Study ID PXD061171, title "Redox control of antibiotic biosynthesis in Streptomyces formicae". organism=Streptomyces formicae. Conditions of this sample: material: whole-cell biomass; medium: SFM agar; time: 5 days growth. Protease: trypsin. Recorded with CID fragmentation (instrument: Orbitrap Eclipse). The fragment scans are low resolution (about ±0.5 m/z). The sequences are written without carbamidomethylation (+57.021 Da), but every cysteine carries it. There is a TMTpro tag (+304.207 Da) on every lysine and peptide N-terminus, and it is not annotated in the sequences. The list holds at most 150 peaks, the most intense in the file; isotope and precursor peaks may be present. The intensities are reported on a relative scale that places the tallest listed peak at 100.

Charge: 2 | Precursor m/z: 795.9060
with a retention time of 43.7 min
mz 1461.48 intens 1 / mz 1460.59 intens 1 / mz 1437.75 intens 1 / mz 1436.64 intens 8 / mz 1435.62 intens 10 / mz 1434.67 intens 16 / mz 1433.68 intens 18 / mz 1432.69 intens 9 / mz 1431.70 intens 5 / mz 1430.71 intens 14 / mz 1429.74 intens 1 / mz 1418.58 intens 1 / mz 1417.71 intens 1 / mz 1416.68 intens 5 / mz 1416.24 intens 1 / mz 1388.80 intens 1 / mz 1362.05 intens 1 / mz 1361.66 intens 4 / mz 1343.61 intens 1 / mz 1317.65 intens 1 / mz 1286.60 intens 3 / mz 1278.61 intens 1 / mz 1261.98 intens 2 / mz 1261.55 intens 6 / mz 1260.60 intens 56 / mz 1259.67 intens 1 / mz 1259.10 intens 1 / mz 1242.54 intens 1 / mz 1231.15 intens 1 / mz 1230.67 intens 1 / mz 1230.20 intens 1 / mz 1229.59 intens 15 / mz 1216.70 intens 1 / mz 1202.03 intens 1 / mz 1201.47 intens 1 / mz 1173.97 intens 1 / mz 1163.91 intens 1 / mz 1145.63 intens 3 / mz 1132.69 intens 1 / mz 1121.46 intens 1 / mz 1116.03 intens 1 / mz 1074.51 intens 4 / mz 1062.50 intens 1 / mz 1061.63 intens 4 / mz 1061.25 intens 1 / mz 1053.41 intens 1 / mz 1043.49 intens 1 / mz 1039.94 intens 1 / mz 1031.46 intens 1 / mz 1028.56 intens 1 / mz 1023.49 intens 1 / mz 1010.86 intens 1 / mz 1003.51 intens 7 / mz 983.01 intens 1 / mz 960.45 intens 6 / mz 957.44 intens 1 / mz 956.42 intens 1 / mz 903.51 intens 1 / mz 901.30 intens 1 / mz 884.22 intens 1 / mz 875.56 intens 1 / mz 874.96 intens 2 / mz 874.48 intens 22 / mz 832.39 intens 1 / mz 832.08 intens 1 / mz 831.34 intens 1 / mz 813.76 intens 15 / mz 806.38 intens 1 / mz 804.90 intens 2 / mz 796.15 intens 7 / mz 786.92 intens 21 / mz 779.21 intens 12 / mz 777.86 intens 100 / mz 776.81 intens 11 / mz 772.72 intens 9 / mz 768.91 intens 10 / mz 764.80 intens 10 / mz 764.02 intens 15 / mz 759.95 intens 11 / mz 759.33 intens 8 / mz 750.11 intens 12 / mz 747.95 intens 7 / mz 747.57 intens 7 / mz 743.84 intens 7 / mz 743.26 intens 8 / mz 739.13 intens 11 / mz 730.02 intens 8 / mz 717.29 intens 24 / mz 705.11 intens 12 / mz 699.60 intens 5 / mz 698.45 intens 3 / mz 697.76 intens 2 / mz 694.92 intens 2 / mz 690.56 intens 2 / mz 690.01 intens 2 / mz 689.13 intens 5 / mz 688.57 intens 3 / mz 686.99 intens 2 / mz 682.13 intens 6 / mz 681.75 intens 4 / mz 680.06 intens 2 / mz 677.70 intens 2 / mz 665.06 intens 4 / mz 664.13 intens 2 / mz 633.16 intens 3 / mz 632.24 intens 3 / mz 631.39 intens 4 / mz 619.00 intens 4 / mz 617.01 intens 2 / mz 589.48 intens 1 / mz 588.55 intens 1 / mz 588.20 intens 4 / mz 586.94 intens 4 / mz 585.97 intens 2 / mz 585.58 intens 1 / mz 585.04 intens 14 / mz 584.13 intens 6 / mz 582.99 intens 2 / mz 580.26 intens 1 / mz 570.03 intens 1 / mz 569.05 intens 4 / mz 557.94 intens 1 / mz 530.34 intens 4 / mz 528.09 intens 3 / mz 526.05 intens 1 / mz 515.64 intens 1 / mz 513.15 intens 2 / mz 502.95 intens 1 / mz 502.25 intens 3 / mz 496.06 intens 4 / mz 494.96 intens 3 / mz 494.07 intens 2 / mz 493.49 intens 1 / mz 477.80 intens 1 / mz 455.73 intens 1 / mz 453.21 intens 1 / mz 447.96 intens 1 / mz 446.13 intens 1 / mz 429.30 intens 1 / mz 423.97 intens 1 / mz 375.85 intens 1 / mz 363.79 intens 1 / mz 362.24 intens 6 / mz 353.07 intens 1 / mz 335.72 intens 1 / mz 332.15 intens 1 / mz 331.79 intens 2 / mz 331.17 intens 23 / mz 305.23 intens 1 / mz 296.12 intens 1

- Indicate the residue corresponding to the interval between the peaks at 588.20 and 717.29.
  With a residue mass of 129.04, glutamate (E) matches the gap of 129.09.

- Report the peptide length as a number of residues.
  Residue count: 14.

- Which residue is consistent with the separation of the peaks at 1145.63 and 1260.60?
  With a residue mass of 115.03, aspartate (D) matches the gap of 114.97.

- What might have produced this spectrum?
  GPATGADEAADGVR, near certain

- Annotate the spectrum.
  1260.60 [b11] | 717.29 [y7] | 331.17 [y3] | 874.48 [b7] | 786.92 [parent-H2O++] | 1229.59 [y13] | 759.33 [b6] | 1003.51 [b8] | 362.24 [b1] | 1261.55 [b11 isotope] | 960.45 [y10] | 1416.68 [b13] | 1061.63 [y11] | 530.34 [b3] | 588.20 [y6] | 631.39 [b4] | 1074.51 [b9] | 1145.63 [b10] | 502.25 [a3] | 1062.50 [y11 isotope] | 1417.71 [b13 isotope]

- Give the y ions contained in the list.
  y3, y6, y7, y10, y11 and y13.

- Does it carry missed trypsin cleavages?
  None were missed.

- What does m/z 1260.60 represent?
  Identity of m/z 1260.60: b11 - the first 11 residues (GPATGADEAAD), charge 1+.